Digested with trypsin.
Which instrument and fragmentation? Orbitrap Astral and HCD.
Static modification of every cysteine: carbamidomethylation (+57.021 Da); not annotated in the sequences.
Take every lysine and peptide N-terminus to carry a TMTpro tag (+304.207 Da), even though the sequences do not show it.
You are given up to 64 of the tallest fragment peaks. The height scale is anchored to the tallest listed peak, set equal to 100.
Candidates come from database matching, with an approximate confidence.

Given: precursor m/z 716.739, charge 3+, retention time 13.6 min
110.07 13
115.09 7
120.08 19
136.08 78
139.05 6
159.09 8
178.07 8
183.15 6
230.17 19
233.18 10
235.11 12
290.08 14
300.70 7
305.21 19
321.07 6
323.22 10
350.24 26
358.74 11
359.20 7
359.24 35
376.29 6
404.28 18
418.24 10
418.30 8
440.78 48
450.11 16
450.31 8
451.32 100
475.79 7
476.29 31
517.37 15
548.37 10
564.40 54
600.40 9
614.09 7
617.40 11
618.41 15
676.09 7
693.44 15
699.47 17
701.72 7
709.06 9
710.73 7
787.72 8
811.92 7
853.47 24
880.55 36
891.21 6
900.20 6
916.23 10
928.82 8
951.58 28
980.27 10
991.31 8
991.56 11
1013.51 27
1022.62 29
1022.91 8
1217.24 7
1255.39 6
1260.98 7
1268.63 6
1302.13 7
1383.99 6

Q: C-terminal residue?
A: K (lysine).

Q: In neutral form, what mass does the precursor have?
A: 2147.195 Da, calculated as (m/z − 1.00728) × 3.

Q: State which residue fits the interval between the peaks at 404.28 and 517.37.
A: A gap of 113.09 fits leucine or isoleucine (L/I), residue mass 113.08.

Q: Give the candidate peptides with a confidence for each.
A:
1. VITVYAALCCEIK - 99%

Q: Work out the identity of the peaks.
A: 136.08 [immonium Y] | 235.11 [YA internal] | 290.08 [CE internal] | 305.21 [whole tag] | 321.07 [CC internal] | 376.29 [a1] | 404.28 [b1] | 418.24 [y4-18^2] | 450.11 [CCE internal] | 451.32 [y1] | 517.37 [b2] | 564.40 [y2] | 600.40 [b3-18] | 618.41 [b3] | 693.44 [y3] | 699.47 [b4-18] | 710.73 [p-18^3] | 853.47 [y4] | 880.55 [b5] | 951.58 [b6] | 1013.51 [y5] | 1022.62 [b7]

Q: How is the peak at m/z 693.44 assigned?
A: Identity of m/z 693.44: y3 - the last 3 residues (EIK), charge 1+.

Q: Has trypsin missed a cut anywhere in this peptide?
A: Missed sites: 0.

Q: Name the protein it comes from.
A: WASH complex subunit 4 (WASHC4, Q2M389), residues 90 to 102.

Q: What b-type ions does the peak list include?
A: b1, b2, b3, b5, b6 and b7.